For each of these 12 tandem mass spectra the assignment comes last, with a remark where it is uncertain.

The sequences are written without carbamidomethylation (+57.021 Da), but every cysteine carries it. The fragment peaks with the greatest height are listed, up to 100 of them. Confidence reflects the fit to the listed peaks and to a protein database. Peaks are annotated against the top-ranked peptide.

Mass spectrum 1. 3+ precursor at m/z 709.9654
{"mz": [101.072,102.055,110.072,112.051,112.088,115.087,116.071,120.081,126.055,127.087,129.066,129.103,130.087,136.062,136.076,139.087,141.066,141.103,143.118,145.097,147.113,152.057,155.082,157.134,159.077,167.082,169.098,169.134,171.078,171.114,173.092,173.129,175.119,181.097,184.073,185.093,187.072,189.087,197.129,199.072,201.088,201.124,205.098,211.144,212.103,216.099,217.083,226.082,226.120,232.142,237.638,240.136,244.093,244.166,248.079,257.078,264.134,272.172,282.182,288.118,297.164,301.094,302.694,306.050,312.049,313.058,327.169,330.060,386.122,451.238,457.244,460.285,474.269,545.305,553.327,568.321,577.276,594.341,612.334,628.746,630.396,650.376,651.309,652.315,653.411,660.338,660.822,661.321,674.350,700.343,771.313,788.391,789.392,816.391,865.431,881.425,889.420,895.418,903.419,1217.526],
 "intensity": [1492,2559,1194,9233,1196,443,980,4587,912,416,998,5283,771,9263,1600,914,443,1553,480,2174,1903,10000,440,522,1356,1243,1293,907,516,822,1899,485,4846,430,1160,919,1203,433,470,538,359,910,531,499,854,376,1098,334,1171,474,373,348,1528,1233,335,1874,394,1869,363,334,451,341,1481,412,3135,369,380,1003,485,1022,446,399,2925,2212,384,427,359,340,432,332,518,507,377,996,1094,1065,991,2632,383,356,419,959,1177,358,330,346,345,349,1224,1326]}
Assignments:
| m/z | ion |
|---|---|
| 102.055 | imm. E |
| 112.088 | imm. R-NH3 |
| 120.081 | imm. F |
| 145.097 | a2 |
| 155.082 | b2-H2O |
| 173.092 | b2 |
| 175.119 | y1 |
| 237.638 | y4++ |
| 457.244 | y4-NH3 |
| 474.269 | y4 |
| 545.305 | y5 |
| 674.350 | y6 |
| 788.391 | y7 |
| 903.419 | y8 |
First choice: TANSS[+79.9663]RST[+79.9663]LFDNEAPTTR
How sure: 20%
Alternative assignments: TANS[+79.9663]SRST[+79.9663]LFDNEAPTTR [20%]; TANSSRS[+79.9663]T[+79.9663]LFDNEAPTTR [10%]; TANS[+79.9663]SRS[+79.9663]TLFDNEAPTTR [10%]
The site of the modification is ambiguous.

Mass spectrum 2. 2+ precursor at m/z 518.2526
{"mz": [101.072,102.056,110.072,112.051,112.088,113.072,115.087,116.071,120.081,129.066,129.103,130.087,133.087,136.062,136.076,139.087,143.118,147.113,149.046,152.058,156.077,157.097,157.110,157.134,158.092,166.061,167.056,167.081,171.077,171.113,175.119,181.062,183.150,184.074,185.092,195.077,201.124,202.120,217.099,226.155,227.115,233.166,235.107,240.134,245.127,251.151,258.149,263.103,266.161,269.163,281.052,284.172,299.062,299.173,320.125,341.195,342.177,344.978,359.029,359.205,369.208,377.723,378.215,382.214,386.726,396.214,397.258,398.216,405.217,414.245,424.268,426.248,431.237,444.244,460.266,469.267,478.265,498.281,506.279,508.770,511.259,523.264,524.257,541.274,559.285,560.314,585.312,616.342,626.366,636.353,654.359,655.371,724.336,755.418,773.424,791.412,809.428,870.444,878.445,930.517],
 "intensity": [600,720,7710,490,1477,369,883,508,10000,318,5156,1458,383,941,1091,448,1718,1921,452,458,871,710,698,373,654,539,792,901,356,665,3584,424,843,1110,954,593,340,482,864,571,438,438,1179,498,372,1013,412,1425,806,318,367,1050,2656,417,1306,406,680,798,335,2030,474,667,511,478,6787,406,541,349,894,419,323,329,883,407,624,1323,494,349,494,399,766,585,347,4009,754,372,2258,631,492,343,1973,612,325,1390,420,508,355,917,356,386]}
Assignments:
| m/z | ion |
|---|---|
| 112.088 | imm. R-NH3 |
| 157.110 | y1-H2O |
| 158.092 | y1-NH3 |
| 175.119 | y1 |
| 382.214 | b9-H3PO4++ |
| 405.217 | y9-H3PO4++ |
| 426.248 | y4 |
| 469.267 | parent-H3PO4++ |
| 809.428 | y9-H3PO4 |
First choice: KAAS[+79.9663]TAPPGR
How sure: 55%
Alternative assignments: KAAST[+79.9663]APPGR [15%]; RIS[+79.9663]SDIHK [15%]

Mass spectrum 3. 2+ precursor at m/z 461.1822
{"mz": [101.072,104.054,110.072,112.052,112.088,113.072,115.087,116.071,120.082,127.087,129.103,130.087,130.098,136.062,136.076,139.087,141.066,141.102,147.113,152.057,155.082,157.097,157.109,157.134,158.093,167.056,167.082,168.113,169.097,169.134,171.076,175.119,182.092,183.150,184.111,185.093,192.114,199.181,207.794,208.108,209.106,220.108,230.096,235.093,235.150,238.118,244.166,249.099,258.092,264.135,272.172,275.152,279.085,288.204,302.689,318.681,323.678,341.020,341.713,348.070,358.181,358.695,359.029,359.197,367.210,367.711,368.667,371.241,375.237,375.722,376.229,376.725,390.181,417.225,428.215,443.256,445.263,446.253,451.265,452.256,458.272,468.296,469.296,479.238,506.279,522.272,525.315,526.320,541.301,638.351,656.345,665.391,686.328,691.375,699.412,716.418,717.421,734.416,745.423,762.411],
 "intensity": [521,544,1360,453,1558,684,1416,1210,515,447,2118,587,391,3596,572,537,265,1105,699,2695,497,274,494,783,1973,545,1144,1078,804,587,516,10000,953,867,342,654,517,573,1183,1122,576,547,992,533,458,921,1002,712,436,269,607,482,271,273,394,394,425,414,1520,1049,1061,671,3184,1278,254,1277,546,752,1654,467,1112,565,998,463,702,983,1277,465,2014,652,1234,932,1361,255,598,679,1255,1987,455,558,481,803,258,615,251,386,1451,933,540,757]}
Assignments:
| m/z | ion |
|---|---|
| 104.054 | imm. M |
| 112.088 | imm. R-NH3 |
| 157.109 | y1-H2O |
| 158.093 | y1-NH3 |
| 171.076 | b2-H3PO4 |
| 175.119 | y1 |
| 288.204 | y2 |
| 375.237 | y3 |
| 458.272 | y4-CH4SO |
| 522.272 | y4 |
First choice: TS[+79.9663]MM[+15.9949]SLR
How sure: 55%
Alternative assignments: T[+79.9663]SMM[+15.9949]SLR [30%]; T[+79.9663]SM[+15.9949]MSLR [10%]
The site of the modification is ambiguous.

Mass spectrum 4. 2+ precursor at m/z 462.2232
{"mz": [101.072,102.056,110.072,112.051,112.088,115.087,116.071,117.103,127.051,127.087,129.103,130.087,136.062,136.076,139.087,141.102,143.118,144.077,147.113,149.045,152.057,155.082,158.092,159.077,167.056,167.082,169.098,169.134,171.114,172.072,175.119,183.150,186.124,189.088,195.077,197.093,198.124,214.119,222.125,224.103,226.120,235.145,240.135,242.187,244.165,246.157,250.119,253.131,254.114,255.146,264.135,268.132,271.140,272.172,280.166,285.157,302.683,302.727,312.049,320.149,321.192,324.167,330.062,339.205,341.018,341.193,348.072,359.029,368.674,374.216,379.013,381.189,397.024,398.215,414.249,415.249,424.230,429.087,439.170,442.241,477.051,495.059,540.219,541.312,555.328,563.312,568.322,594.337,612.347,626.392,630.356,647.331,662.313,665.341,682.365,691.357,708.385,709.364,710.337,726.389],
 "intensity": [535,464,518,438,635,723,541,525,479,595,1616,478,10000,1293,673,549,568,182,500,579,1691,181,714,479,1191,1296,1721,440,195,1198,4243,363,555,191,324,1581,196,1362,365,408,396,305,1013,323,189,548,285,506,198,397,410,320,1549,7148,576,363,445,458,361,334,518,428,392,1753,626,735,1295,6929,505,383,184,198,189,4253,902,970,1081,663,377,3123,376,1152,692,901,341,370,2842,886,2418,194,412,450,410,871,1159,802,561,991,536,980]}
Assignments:
| m/z | ion |
|---|---|
| 112.088 | imm. R-NH3 |
| 158.092 | y1-NH3 |
| 175.119 | y1 |
| 186.124 | a2 |
| 197.093 | b2-NH3 |
| 214.119 | b2 |
| 253.131 | b3-H2O |
| 254.114 | b3-NH3 |
| 255.146 | y2-NH3 |
| 271.140 | b3 |
| 272.172 | y2 |
| 285.157 | internal NGI |
| 341.193 | y3-H3PO4 |
| 439.170 | y3 |
| 442.241 | y4-H3PO4 |
| 540.219 | y4 |
| 555.328 | y5-H3PO4 |
| 612.347 | y6-H3PO4 |
| 726.389 | y7-H3PO4 |
First choice: VNGITS[+79.9663]PR
How sure: 99%
Alternative assignments: none found
Calculated mass: 922.4273 Da
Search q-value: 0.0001

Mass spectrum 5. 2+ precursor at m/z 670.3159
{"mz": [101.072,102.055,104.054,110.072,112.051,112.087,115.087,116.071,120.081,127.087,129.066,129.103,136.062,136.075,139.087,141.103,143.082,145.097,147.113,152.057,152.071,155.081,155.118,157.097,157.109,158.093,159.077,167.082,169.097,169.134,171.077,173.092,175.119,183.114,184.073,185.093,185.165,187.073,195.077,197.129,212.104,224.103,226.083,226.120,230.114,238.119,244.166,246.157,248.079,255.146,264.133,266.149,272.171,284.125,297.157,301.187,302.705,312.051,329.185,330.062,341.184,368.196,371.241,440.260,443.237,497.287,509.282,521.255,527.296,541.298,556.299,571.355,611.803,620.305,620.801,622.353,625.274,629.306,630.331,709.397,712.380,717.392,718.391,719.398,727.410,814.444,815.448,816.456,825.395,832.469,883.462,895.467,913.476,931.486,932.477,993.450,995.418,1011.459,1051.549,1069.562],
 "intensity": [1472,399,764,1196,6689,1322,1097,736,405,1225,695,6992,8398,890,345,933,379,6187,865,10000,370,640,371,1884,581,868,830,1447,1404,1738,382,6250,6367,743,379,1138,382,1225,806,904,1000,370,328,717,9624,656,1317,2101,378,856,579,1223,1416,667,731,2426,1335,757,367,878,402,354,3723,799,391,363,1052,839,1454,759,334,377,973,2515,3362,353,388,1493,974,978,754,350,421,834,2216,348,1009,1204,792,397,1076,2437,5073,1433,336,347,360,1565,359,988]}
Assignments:
| m/z | ion |
|---|---|
| 102.055 | imm. E |
| 112.087 | imm. R-NH3 |
| 145.097 | a2 |
| 155.081 | b2-H2O |
| 157.109 | y1-H2O |
| 158.093 | y1-NH3 |
| 173.092 | b2 |
| 175.119 | y1 |
| 212.104 | b3-H2O |
| 230.114 | b3 |
| 301.187 | a4 |
| 329.185 | b4 |
| 368.196 | b5-H2O |
| 371.241 | y3 |
| 440.260 | y4-H3PO4 |
| 527.296 | y5-H3PO4 |
| 625.274 | y5 |
| 727.410 | y7-H3PO4 |
| 825.395 | y7 |
| 913.476 | y9-H3PO4 |
| 993.450 | y9-H2O |
| 1011.459 | y9 |
| 1069.562 | y11-H3PO4 |
First choice: TAGVGESLSS[+79.9663]PVR
How sure: 90%
Alternative assignments: TAGVGESLS[+79.9663]SPVR [10%]
The site of the modification is ambiguous.
Calculated mass: 1338.6181 Da

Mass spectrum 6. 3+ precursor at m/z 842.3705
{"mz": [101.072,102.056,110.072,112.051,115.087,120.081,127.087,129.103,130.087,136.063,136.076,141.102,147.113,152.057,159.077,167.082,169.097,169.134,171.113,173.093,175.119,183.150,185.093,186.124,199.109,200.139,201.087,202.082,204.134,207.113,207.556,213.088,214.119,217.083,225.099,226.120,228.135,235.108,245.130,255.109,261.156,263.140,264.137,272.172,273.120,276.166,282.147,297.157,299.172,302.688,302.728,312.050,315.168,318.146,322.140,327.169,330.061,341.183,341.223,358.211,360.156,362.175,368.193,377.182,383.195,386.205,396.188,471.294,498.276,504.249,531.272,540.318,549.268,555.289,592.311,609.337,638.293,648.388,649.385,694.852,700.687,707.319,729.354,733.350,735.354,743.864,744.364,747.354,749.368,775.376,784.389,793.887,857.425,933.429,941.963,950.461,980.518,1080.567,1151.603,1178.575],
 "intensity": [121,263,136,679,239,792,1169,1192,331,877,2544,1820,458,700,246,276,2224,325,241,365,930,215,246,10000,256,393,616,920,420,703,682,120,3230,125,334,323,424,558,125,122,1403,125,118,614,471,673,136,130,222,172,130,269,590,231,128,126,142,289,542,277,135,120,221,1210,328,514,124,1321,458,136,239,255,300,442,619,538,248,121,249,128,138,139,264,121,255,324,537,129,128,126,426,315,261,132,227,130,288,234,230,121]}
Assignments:
| m/z | ion |
|---|---|
| 102.056 | imm. E |
| 129.103 | y1-H2O |
| 130.087 | y1-NH3 |
| 136.076 | imm. Y |
| 147.113 | y1 |
| 159.077 | internal AS |
| 171.113 | internal LG |
| 173.093 | internal TA |
| 186.124 | a2 |
| 200.139 | internal NL-CO |
| 201.087 | internal AE |
| 202.082 | internal SN |
| 204.134 | y2 |
| 207.113 | internal YA-CO |
| 214.119 | b2 |
| 217.083 | internal TD |
| 228.135 | internal NL |
| 235.108 | internal YA |
| 255.109 | internal ASN-H2O |
| 261.156 | y3 |
| 263.140 | internal VY |
| 273.120 | internal ASN |
| 297.157 | internal SNL-H2O |
| 299.172 | internal NLA |
| 315.168 | internal SNL |
| 322.140 | internal YAS |
| 360.156 | b3-NH3 |
| 377.182 | b3 |
| 386.205 | internal ASNL |
| 471.294 | y5 |
| 540.318 | y6-H3PO4 |
| 638.293 | y6 |
| 707.319 | y7-H3PO4 |
| 744.364 | b7-H2O |
First choice: NVYASNLAETDAGTANKS[+79.9663]S[+79.9663]PLGGK
How sure: 70%
Alternative assignments: NVYASNLAETDAGT[+79.9663]ANKSS[+79.9663]PLGGK [10%]; NVYAS[+79.9663]NLAETDAGTANKSS[+79.9663]PLGGK [5%]
The site of the modification is ambiguous.

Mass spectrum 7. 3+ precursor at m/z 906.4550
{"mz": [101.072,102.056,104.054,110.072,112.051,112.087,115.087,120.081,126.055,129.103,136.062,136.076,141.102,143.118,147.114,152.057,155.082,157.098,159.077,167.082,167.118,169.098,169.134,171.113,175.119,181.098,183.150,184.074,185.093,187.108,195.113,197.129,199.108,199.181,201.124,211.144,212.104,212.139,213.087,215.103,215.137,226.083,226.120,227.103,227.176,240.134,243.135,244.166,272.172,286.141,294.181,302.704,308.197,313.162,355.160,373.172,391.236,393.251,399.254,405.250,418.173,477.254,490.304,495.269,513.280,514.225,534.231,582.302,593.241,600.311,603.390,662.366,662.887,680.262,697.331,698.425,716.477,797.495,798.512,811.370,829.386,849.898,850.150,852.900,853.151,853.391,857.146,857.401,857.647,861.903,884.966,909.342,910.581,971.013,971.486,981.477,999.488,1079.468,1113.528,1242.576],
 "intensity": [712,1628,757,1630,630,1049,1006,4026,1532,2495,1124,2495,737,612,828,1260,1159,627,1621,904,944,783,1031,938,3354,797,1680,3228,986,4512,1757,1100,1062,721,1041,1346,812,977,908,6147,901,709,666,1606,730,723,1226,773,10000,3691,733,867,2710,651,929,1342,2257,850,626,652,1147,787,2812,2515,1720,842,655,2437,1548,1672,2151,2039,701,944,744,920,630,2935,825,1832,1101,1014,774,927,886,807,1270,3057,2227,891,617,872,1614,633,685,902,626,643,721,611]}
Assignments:
| m/z | ion |
|---|---|
| 102.056 | imm. E |
| 112.087 | imm. R-NH3 |
| 175.119 | y1 |
| 187.108 | a2 |
| 215.103 | b2 |
| 272.172 | y2 |
| 286.141 | b3 |
| 294.181 | internal PPV |
| 308.197 | internal PPL |
| 355.160 | b4-H2O |
| 373.172 | b4 |
| 391.236 | internal PPPV |
| 393.251 | internal PPVV |
| 405.250 | internal PPLP |
| 490.304 | internal PPPVV |
| 495.269 | y5-H3PO4 |
| 582.302 | y6-H3PO4 |
| 593.241 | y5 |
| 603.390 | internal PPPVVI |
| 697.331 | y7-H3PO4 |
| 811.370 | y8-H3PO4 |
| 909.342 | y8 |
| 981.477 | y10-H3PO4 |
| 1079.468 | y10 |
First choice: DVASPPLPPPVVILENGINDSPGS[+79.9663]PR
How sure: 65%
Alternative assignments: DVASPPLPPPVVILENGINDS[+79.9663]PGSPR [20%]
The site of the modification is ambiguous.

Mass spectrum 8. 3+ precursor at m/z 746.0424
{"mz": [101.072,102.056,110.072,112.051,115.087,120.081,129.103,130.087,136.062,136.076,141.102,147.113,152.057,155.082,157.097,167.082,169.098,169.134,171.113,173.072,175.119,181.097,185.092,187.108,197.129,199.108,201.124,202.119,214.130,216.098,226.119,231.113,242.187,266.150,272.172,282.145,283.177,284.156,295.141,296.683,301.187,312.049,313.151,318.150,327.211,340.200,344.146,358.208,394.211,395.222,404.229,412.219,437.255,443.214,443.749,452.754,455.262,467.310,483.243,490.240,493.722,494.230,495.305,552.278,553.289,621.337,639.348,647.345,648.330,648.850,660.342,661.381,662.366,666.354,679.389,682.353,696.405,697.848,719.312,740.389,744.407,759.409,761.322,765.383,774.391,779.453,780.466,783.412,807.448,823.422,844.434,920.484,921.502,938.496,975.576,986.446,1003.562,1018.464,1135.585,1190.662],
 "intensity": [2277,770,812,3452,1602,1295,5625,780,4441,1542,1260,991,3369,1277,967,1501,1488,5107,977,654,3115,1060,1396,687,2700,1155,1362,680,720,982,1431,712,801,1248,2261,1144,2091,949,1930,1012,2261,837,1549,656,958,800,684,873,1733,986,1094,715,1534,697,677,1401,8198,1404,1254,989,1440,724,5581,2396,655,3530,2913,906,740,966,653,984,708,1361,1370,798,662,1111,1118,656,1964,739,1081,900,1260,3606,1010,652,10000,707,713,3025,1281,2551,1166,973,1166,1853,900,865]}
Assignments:
| m/z | ion |
|---|---|
| 101.072 | imm. Q |
| 129.103 | y1-H2O |
| 130.087 | y1-NH3 |
| 147.113 | y1 |
| 187.108 | y2-NH3 |
| 214.130 | b2 |
| 266.150 | internal PAP |
| 283.177 | y3-H2O |
| 295.141 | internal PSQ-H2O |
| 296.683 | b6++ |
| 301.187 | y3 |
| 313.151 | internal PSQ |
| 327.211 | b3 |
| 340.200 | b7++ |
| 358.208 | y4 |
| 395.222 | b8-H2O++ |
| 404.229 | b8++ |
| 412.219 | y9-H3PO4++ |
| 443.749 | b9-H2O++ |
| 452.754 | b9++ |
| 455.262 | y5 |
| 467.310 | a5 |
| 495.305 | b5 |
| 621.337 | y7-H3PO4 |
| 661.381 | b7-H2O |
| 662.366 | b7-NH3 |
| 666.354 | y14-H3PO4++ |
| 679.389 | b7 |
| 719.312 | y7 |
| 759.409 | b15++ |
| 779.453 | a8 |
| 807.448 | b8 |
| 920.484 | y10-H3PO4 |
| 975.576 | a10 |
| 1003.562 | b10 |
| 1018.464 | y10 |
| 1135.585 | y12-H3PO4 |
First choice: GRLPAPSQPVSQPTTPS[+79.9663]PGPGK
How sure: 70%
Alternative assignments: GRLPAPSQPVSQPT[+79.9663]TPSPGPGK [10%]; GRLPAPSQPVS[+79.9663]QPTTPSPGPGK [10%]; GRLPAPSQPVSQPTT[+79.9663]PSPGPGK [10%]
The site of the modification is ambiguous.

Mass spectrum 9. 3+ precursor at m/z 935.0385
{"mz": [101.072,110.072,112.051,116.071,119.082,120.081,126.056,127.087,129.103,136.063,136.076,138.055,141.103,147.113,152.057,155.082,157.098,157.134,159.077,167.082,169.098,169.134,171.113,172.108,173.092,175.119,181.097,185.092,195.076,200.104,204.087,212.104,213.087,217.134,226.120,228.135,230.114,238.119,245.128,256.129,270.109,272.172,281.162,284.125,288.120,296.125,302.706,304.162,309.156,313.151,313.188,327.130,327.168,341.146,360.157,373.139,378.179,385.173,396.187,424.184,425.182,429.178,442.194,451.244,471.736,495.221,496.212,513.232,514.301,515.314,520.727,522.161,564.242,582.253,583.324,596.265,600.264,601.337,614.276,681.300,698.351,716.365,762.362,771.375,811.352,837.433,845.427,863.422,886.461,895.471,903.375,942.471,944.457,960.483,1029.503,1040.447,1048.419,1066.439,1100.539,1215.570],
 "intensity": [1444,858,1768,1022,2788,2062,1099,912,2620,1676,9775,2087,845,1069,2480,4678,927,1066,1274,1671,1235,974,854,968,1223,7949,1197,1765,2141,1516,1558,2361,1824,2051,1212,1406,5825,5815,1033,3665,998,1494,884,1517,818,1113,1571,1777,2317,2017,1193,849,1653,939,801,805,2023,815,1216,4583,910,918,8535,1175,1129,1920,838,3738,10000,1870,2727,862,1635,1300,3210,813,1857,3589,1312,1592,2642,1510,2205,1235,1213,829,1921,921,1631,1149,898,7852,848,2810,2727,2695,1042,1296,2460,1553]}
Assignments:
| m/z | ion |
|---|---|
| 101.072 | imm. Q |
| 120.081 | imm. F |
| 127.087 | internal PG-CO |
| 136.076 | imm. Y |
| 155.082 | internal PG |
| 157.098 | internal SP-CO |
| 159.077 | internal GT |
| 167.082 | internal SP-H2O |
| 173.092 | internal AT |
| 175.119 | y1 |
| 185.092 | internal SP |
| 212.104 | b2-H2O |
| 213.087 | b2-NH3 |
| 217.134 | internal PF-CO |
| 230.114 | b2 |
| 238.119 | internal PGT-H2O |
| 245.128 | internal PF |
| 256.129 | internal PGT |
| 270.109 | internal TAD-H2O |
| 288.120 | internal TAD |
| 304.162 | y2 |
| 313.151 | b3-H3PO4 |
| 327.168 | internal PGTA |
| 360.157 | internal PFD |
| 442.194 | b4-H3PO4 |
| 471.736 | y8-H3PO4++ |
| 513.232 | b5-H3PO4 |
| 514.301 | y4 |
| 520.727 | y8++ |
| 522.161 | b4-H2O |
| 564.242 | y9++ |
| 583.324 | y5-H3PO4 |
| 614.276 | b6-H3PO4 |
| 681.300 | y5 |
| 698.351 | y6-H3PO4 |
| 811.352 | y15-H2O++ |
| 903.375 | b9-H3PO4 |
| 942.471 | y8-H3PO4 |
| 1029.503 | y9-H3PO4 |
| 1040.447 | y8 |
| 1066.439 | b10-H3PO4 |
| 1100.539 | y10-H3PO4 |
| 1215.570 | y11-H3PO4 |
First choice: TQT[+79.9663]EATSDSYPGTADASPFDS[+79.9663]PLER
How sure: 70%
Alternative assignments: TQTEATSDSYPGT[+79.9663]ADASPFDS[+79.9663]PLER [10%]; TQTEATSDS[+79.9663]YPGTADASPFDS[+79.9663]PLER [10%]
The site of the modification is ambiguous.

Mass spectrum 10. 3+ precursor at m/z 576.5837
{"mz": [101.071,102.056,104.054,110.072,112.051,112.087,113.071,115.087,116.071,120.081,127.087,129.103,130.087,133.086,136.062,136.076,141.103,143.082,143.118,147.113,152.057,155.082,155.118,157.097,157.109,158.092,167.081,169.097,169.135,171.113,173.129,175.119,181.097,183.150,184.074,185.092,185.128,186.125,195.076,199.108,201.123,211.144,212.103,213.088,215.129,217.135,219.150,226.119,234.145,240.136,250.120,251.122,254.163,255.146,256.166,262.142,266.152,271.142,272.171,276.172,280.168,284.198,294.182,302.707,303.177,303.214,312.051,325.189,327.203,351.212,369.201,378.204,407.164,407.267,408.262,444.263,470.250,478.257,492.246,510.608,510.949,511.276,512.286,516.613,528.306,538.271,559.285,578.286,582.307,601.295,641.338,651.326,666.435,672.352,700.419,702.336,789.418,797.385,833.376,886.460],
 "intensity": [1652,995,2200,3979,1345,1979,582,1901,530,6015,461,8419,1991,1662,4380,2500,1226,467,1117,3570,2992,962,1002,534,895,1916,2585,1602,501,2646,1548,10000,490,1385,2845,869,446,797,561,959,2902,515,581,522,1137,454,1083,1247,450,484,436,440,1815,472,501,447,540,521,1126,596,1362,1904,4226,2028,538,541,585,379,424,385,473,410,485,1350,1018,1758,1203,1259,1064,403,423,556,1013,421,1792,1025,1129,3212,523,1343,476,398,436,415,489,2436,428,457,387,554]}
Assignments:
| m/z | ion |
|---|---|
| 101.071 | imm. Q |
| 104.054 | imm. M |
| 110.072 | imm. H |
| 112.087 | imm. R-NH3 |
| 157.109 | y1-H2O |
| 158.092 | y1-NH3 |
| 175.119 | y1 |
| 254.163 | b2 |
| 369.201 | y3 |
| 470.250 | y4 |
| 582.307 | b6-H3PO4 |
| 601.295 | y5 |
| 702.336 | y6 |
| 797.385 | b8-H3PO4 |
| 833.376 | y7 |
First choice: RPSTS[+79.9663]ASQMTMTGHR
How sure: 30%
Alternative assignments: RPS[+79.9663]TSASQMTMTGHR [30%]; RPSTSAS[+79.9663]QMTMTGHR [20%]; RPST[+79.9663]SASQMTMTGHR [20%]
The site of the modification is ambiguous.

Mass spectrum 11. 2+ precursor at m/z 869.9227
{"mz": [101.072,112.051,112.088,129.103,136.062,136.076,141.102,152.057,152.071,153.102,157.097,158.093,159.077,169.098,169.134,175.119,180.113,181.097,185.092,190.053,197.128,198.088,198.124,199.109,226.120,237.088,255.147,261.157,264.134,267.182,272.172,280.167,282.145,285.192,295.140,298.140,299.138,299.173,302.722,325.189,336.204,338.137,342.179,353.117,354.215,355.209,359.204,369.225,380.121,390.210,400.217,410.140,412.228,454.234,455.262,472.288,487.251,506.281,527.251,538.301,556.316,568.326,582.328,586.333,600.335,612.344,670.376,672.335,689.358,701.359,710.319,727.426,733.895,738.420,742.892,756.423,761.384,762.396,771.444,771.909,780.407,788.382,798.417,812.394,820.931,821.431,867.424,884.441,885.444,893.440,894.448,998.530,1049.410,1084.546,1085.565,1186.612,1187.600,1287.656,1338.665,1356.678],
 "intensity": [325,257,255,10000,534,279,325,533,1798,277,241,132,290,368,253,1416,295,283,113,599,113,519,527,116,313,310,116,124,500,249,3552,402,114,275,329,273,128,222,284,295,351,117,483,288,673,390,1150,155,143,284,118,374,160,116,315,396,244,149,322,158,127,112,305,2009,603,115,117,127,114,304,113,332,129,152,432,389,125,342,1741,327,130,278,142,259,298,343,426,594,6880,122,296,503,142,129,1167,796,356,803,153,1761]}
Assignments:
| m/z | ion |
|---|---|
| 112.088 | imm. R-NH3 |
| 129.103 | a2 |
| 157.097 | b2 |
| 158.093 | y1-NH3 |
| 175.119 | y1 |
| 185.092 | internal PS |
| 267.182 | b3-H2O |
| 285.192 | b3 |
| 325.189 | internal NLP |
| 342.179 | y3-NH3 |
| 354.215 | b4-H3PO4 |
| 359.204 | y3 |
| 455.262 | b5-H3PO4 |
| 472.288 | y4 |
| 527.251 | internal PSDNL |
| 556.316 | b6-H3PO4 |
| 568.326 | y5-H2O |
| 586.333 | y5 |
| 701.359 | y6 |
| 742.892 | y14-H3PO4++ |
| 756.423 | b8-H3PO4 |
| 788.382 | y7 |
| 820.931 | parent-H3PO4++ |
| 821.431 | parent-H3PO4++ isotope |
| 867.424 | y8-H2O |
| 885.444 | y8 |
| 998.530 | y9 |
| 1085.565 | y10 |
| 1186.612 | y11 |
| 1287.656 | y12 |
| 1356.678 | y13-H3PO4 |
First choice: GVKS[+79.9663]TTSIPSDNLPSR
How sure: 95%
Alternative assignments: none found
Calculated mass: 1737.8298 Da
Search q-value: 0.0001

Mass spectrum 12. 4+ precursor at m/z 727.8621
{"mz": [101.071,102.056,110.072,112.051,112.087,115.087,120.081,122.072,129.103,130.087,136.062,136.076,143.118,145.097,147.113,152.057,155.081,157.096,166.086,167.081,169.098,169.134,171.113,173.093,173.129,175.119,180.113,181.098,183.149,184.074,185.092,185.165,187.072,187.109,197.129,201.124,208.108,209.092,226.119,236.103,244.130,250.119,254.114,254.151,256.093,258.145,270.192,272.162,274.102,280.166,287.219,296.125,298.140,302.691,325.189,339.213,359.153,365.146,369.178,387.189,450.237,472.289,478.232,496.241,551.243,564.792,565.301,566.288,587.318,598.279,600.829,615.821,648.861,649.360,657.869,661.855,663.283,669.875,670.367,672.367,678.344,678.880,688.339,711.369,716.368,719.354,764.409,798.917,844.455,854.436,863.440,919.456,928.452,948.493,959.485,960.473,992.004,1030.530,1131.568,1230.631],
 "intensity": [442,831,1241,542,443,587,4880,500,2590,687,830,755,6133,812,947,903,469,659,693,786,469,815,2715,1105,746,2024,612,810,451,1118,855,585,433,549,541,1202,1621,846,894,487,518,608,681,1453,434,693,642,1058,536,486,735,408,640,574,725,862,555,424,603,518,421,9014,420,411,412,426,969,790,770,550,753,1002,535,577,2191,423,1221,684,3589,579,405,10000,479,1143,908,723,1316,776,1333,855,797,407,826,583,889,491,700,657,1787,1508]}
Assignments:
| m/z | ion |
|---|---|
| 102.056 | imm. E |
| 112.087 | imm. R-NH3 |
| 143.118 | a2 |
| 171.113 | b2 |
| 175.119 | y1 |
| 226.119 | internal TAA-H2O |
| 244.130 | internal TAA |
| 254.151 | b3-H2O |
| 256.093 | internal ADS-H2O |
| 258.145 | internal SGL |
| 272.162 | b3 |
| 274.102 | internal ADS |
| 325.189 | b4-H2O |
| 387.189 | internal ADSL |
| 472.289 | y4 |
| 566.288 | y10++ |
| 587.318 | y5 |
| 598.279 | b7-H2O |
| 615.821 | y11++ |
| 672.367 | y12++ |
| 711.369 | b8-H2O |
| 716.368 | y6 |
| 764.409 | y14++ |
| 798.917 | y15-H3PO4++ |
| 844.455 | y7 |
| 863.440 | y16-H3PO4++ |
| 948.493 | y18-H3PO4++ |
| 959.485 | y8 |
| 992.004 | y19-H3PO4++ |
| 1030.530 | y9 |
| 1131.568 | y10 |
| 1230.631 | y11 |
First choice: GLTAADSLVSGLES[+79.9663]PSIVTADKEDPLSR
How sure: 99%
Alternative assignments: none found
Calculated mass: 2907.4114 Da

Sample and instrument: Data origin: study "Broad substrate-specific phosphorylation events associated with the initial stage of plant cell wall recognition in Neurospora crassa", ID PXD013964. The biological material was derived from Neurospora crassa. The study asks how Neurospora crassa changes protein phosphorylation in the first minutes after sensing plant cell wall-related sugars. Sucrose-grown wild-type mycelium was starved briefly, then shifted for 2 min to D-galacturonic acid plus L-rhamnose, D-glucose, D-xylose, cellobiose or glucomannodextrins, or kept for 1 h without carbon, with 4 biological replicates. Global proteome and IMAC-enriched phosphoproteome were measured label-free. Digest: trypsin. Measured on Q Exactive.